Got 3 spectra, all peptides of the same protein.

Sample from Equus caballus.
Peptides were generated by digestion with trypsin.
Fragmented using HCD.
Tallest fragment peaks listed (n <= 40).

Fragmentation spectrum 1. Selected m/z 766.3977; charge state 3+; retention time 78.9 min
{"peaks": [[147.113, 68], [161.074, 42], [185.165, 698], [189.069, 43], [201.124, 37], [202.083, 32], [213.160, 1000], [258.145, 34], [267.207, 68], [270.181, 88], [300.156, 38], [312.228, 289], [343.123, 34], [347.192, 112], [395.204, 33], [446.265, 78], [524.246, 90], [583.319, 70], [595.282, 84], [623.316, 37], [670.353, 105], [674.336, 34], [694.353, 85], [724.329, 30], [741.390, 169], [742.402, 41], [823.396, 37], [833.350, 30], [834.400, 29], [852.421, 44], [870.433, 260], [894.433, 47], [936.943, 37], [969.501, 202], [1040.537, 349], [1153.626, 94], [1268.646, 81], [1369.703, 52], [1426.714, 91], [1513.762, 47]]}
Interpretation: VLVIGMGNSGTDIAVEASHVAEK
Reliability: near certain, 99%
Alternative assignments: none found
Annotated peaks:
m/z 213.160: b2+
m/z 185.165: a2+
m/z 1040.537: y10+
m/z 312.228: b3+
m/z 870.433: y8+
m/z 969.501: y9+
m/z 741.390: y7+
m/z 347.192: y3+
m/z 670.353: y6+
m/z 1153.626: y11+
m/z 1426.714: y14+
m/z 270.181: internal VIG
m/z 1268.646: y12+
m/z 446.265: y4+
m/z 583.319: y5+
m/z 147.113: y1+
m/z 1369.703: y13+
m/z 1513.762: y15+
m/z 852.421: y8-H2O+
m/z 189.069: internal GM
m/z 161.074: internal GM-CO
m/z 300.156: internal DIA
m/z 936.943: y19++
m/z 258.145: y2-H2O+
m/z 395.204: internal ASHV
m/z 202.083: internal NS
m/z 834.400: y17-NH3++

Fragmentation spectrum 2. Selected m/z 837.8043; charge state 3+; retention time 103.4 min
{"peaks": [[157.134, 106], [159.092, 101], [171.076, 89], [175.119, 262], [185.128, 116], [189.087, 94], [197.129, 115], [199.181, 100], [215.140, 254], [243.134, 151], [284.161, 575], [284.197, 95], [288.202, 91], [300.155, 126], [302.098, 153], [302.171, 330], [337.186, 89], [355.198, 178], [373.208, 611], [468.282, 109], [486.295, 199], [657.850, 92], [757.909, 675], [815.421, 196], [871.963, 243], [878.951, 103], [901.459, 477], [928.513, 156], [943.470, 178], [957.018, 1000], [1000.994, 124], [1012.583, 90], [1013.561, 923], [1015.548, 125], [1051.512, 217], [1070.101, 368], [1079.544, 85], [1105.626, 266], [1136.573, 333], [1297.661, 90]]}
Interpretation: STLAIIGLIDSLGSRIPMGEIQAR
Reliability: near certain, 99%
Alternative assignments: none found
Annotated peaks:
m/z 957.018: y18++
m/z 1013.561: y19++
m/z 757.909: y14++
m/z 373.208: b4+
m/z 284.161: b3-H2O+
m/z 901.459: y8+
m/z 1070.101: y20++
m/z 302.171: b3+
m/z 1105.626: y21++
m/z 175.119: y1+
m/z 215.140: internal TL
m/z 871.963: y16++
m/z 486.295: b5+
m/z 815.421: y15++
m/z 355.198: b4-H2O+
m/z 928.513: y17++
m/z 243.134: internal EI
m/z 300.155: internal GEI
m/z 185.128: internal LA
m/z 197.129: internal TL-H2O
m/z 468.282: b5-H2O+
m/z 157.134: internal LA-CO
m/z 284.197: internal IIG
m/z 189.087: b2+
m/z 657.850: y12++
m/z 1297.661: y12-NH3+
m/z 171.076: b2-H2O+
m/z 337.186: y6++

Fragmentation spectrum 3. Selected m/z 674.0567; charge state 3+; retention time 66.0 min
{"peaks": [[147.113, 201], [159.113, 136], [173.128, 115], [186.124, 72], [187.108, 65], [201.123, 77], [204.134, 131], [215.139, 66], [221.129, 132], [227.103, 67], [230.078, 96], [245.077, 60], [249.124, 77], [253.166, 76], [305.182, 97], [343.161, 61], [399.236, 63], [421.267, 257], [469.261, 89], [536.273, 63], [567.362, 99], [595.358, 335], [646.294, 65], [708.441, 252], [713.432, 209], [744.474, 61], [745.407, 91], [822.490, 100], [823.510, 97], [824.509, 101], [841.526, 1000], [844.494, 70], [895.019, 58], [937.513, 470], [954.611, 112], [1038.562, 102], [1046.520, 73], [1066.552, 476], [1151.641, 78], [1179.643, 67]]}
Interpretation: LREPVLNDELPGRIITGK
Reliability: near certain, 99%
Alternative assignments: none found
Annotated peaks:
m/z 841.526: y8+
m/z 1066.552: b9+
m/z 937.513: b8+
m/z 595.358: b5+
m/z 421.267: y8++
m/z 708.441: b6+
m/z 147.113: y1+
m/z 204.134: y2+
m/z 954.611: y9+
m/z 1038.562: a9+
m/z 824.509: y8-H2O+ isotope
m/z 822.490: b7+
m/z 567.362: a5+
m/z 823.510: y8-H2O+
m/z 305.182: y3+
m/z 230.078: internal ND
m/z 745.407: b13++
m/z 469.261: b8++
m/z 1151.641: a10+
m/z 201.123: y4-NH3++
m/z 253.166: b2-NH3+
m/z 186.124: y2-H2O+
m/z 227.103: internal EP
m/z 1179.643: b10+
m/z 215.139: internal IT
m/z 187.108: y2-NH3+
m/z 399.236: b3+
m/z 744.474: y7+
m/z 343.161: internal LND
m/z 245.077: internal DE

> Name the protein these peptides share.
Dimethylaniline monooxygenase [N-oxide-forming] (FMO1, A0A3Q2H2F7).

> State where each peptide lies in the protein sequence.
VLVIGMGNSGTDIAVEASHVAEK (187-209), LREPVLNDELPGRIITGK (279-296), STLAIIGLIDSLGSRIPMGEIQAR (364-387).

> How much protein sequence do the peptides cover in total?
Coverage: 65 of 531 residues, 12%.